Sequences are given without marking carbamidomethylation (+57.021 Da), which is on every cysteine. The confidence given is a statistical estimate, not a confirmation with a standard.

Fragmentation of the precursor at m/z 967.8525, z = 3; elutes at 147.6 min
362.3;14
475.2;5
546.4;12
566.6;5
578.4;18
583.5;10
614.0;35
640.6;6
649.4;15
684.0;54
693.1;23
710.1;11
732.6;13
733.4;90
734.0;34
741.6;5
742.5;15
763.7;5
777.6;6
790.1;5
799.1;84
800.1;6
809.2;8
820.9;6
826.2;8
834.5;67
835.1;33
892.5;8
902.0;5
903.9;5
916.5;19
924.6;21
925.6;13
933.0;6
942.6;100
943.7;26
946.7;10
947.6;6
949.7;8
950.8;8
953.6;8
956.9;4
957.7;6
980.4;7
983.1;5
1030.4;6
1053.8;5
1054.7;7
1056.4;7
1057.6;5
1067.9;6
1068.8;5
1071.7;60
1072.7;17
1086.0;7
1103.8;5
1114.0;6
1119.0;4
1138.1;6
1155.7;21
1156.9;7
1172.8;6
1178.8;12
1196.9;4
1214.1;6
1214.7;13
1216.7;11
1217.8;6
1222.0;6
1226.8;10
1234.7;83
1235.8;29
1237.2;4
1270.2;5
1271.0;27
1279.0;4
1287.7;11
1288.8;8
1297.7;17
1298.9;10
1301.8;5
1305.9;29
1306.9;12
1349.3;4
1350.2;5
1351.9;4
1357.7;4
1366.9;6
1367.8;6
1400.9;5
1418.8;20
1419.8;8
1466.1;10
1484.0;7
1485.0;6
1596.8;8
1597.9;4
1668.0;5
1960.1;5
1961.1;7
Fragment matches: -
ID: none found

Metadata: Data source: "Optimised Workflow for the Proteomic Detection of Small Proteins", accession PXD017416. organism=Bacillus subtilis subsp. subtilis str. 168. Recorded for this sample: strain: 168 trp+; material: cells; extract: Lys-C digest; method: LTQ Orbitrap Elite, CID. Frag. method: CID. Expect fragment mass errors of up to 0.5 m/z.